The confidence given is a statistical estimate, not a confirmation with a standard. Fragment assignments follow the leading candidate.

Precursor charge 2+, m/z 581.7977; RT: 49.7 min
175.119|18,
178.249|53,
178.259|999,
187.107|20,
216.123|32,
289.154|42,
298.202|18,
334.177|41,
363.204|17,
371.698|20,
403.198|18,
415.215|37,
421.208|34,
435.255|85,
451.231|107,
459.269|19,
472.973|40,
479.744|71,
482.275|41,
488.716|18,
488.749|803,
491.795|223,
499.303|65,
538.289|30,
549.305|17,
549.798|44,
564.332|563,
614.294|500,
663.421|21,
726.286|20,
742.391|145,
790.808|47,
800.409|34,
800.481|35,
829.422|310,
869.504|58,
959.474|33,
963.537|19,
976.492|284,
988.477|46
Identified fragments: y1 = 175.119, y3 = 451.231, y4 = 614.294, y5 = 742.391, y5++ = 371.698, y6 = 829.422, y6++ = 415.215, y7 = 976.492, y7++ = 488.749, b2 = 187.107, b3 = 334.177, b4 = 421.208, b5 = 549.305, b8 = 988.477, y7-H2O++ = 479.744, b4-H2O = 403.198, internal-FSK = 363.204
Top hit: SVFSKYFER - 99%
Modifications: none; Calculated mass: 1161.5819 Da; Precursor error: -0.9 ppm; Backbone bonds with an ion: 6 of 8; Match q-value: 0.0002; Measured neutral mass: 1161.581 Da; Order taken from the database: S1-V2, F7-E8

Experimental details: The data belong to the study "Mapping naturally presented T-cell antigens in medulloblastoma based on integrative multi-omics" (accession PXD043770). Derived from Homo sapiens. Conditions of this sample: material: brain tumor tissue; clinical group: medulloblastoma; extract: HLA class I immunoprecipitation (W6/32). No protease was used to prepare these peptides. Instrument = Orbitrap Fusion Lumos; fragmentation = CID.